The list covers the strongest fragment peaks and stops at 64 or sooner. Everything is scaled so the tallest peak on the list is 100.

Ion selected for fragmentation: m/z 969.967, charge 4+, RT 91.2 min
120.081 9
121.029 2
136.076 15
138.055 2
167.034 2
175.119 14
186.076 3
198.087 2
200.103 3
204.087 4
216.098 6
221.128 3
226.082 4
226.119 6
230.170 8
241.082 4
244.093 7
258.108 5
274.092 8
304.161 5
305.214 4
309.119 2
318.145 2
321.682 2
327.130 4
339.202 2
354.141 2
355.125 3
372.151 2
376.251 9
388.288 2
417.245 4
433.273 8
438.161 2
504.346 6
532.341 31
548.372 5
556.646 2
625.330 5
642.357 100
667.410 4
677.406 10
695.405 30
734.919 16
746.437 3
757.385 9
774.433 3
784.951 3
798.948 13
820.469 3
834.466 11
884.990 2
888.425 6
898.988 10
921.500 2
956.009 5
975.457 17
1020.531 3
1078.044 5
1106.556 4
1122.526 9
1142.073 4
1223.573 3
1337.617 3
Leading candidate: [+304.2071]-AGVYPEK[+304.2071]DQAENEDGAQENTFSMDPQLER
Confidence: very high
Close rivals: none
PTMs: a TMTpro tag on the N-terminus and a TMTpro tag on K7
Share of listed intensity explained: 85%
Observed mass: 3875.839 Da
Order not shown by the fragments: P5-E6, Q17-E18, P25-Q26
What each peak is: 120.081 -> Imm-F, 136.076 -> Imm-Y, 175.119 -> y1, 198.087 -> internal-NT-H2O, 200.103 -> internal-QA, 216.098 -> internal-NT, 226.119 -> internal-PQ, 244.093 -> internal-DQ, 258.108 -> internal-QE, 304.161 -> y2, 305.214 -> cleaved tag, 321.682 -> y5^2, 339.202 -> internal-PQL, 354.141 -> internal-QEN-H2O, 372.151 -> internal-QEN, 376.251 -> b1, 417.245 -> y3, 433.273 -> b2, 504.346 -> a3, 532.341 -> b3, 625.330 -> y5-NH3, 642.357 -> y5, 667.410 -> a4, 677.406 -> b7^2, 695.405 -> b4, 734.919 -> b8^2, 757.385 -> y6, 774.433 -> internal-PEK[+304.2071]D, 798.948 -> b9^2, 834.466 -> b10^2, 888.425 -> y7, 898.988 -> b11^2, 921.500 -> b6, 956.009 -> b12^2, 975.457 -> y8, 1020.531 -> b13^2, 1078.044 -> b14^2, 1106.556 -> b15^2, 1122.526 -> y9, 1142.073 -> b16^2, 1223.573 -> y10, 1337.617 -> y11

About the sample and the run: The sample was sourced from Homo sapiens. Enzymatic digestion was performed using trypsin. Spectra were acquired by HCD fragmentation; the instrument was Orbitrap Exploris 480.